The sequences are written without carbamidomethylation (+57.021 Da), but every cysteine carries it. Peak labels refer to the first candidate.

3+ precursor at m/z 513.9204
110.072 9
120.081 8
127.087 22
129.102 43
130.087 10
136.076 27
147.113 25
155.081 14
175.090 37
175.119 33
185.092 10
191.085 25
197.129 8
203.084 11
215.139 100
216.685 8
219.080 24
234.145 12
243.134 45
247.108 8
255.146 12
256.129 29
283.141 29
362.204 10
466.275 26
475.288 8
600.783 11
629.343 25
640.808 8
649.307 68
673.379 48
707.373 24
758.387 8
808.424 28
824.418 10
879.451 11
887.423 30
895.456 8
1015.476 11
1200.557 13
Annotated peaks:
| m/z | ion |
|---|---|
| 147.113 | y1 |
| 466.275 | y3 |
| 629.343 | y4 |
| 758.387 | y5 |
| 887.423 | y6 |
| 1015.476 | y7 |
| 1200.557 | y9 |
| 600.783 | y9^2+ |
| 649.307 | y10^2+ |
| 243.134 | b2 |
| 129.102 | y1-H2O |
| 130.087 | y1-NH3 |
| 640.808 | y10-NH3^2+ |
| 215.139 | a2 |
| 127.087 | int(PG-CO) |
| 155.081 | int(PG) |
| 283.141 | int(PGQ) |
| 136.076 | immonium Y |
Best candidate: LEPGQQEEYYRK [99%]
Modifications: none | Calculated monoisotopic mass: 1538.7365 Da | Share of listed intensity explained: 57% | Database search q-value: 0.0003 | Source protein: Phosphatidylcholine-sterol acyltransferase (LCAT, P04180) | Location: 172-183 | Residues whose order the peaks leave open: L1-E2, G4-Q5, Y10-R11

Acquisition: Sampled organism(s): Homo sapiens. Conditions of this sample: material: depleted plasma; treatment: adalimumab; clinical group: axial spondyloarthritis, responder. The protease here was trypsin. Spectra from Q Exactive HF.